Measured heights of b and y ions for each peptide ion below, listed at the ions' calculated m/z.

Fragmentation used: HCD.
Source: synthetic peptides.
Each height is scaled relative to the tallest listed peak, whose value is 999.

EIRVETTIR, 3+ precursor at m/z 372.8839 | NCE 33
144.61 12 y(2)++
175.12 927 y(1)
195.13 47 y(3)++
200.12 13 b(3)++
288.20 824 y(2)
314.18 49 b(5)++
389.25 999 y(3)
399.24 90 b(3)
415.22 37 b(7)++
437.76 239 y(7)++
490.30 782 y(4)
494.30 114 y(8)++
498.30 30 b(4)
619.34 118 y(5)
627.35 62 b(5)
718.41 46 y(6)
728.39 20 b(6)

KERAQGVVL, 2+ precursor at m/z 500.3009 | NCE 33
132.10 356 y(1)
231.17 360 y(2)
258.14 14 b(2)
307.17 20 b(5)++
335.69 120 b(6)++
385.22 999 b(7)++
414.25 18 b(3)
434.75 480 b(8)++
436.25 39 y(8)++
485.28 21 b(4)
613.34 87 b(5)
670.36 201 b(6)
742.46 114 y(7)
769.43 776 b(7)
868.50 149 b(8)
871.50 89 y(8)

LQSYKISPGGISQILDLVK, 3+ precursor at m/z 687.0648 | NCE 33
147.11 216 y(1)
242.15 600 b(2)
246.18 162 y(2)
329.18 210 b(3)
359.27 185 y(3)
458.28 27 y(8)++
474.29 304 y(4)
516.28 79 b(10)++
572.82 50 b(11)++
587.38 538 y(5)
616.34 40 b(12)++
620.37 159 y(12)++
663.89 37 y(13)++
680.37 31 b(13)++
700.46 633 y(6)
733.42 121 b(6)
784.47 85 y(15)++
820.46 205 b(7)
828.52 224 y(7)
866.01 28 y(16)++
909.52 174 y(17)++
915.55 999 y(8)
957.04 13 b(18)++
973.55 45 y(18)++
974.53 60 b(9)
1028.64 40 y(9)
1031.55 519 b(10)
1085.66 85 y(10)
1142.68 126 y(11)
1144.64 107 b(11)
1231.67 26 b(12)
1239.73 395 y(12)
1326.76 231 y(13)
1359.73 15 b(13)
1439.85 71 y(14)

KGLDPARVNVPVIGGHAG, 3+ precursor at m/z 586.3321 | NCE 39
147.08 153 y(2)
186.12 282 b(2)
284.14 999 y(3)
299.21 216 b(3)
341.16 336 y(4)
354.20 116 y(8)++
398.18 738 y(5)
414.23 986 b(4)
476.27 650 b(9)++
510.29 202 y(11)++
511.26 576 y(6)
525.81 749 b(10)++
574.33 826 b(11)++
623.87 969 b(12)++
672.38 413 y(14)++
680.41 153 b(13)++
707.38 547 y(8)
708.92 132 b(14)++
729.89 98 y(15)++
737.43 275 b(15)++
738.43 67 b(7)
806.45 165 y(9)
814.95 192 y(17)++
837.49 113 b(8)
951.54 280 b(9)
1050.61 238 b(10)
1175.66 216 y(12)
1246.73 94 b(12)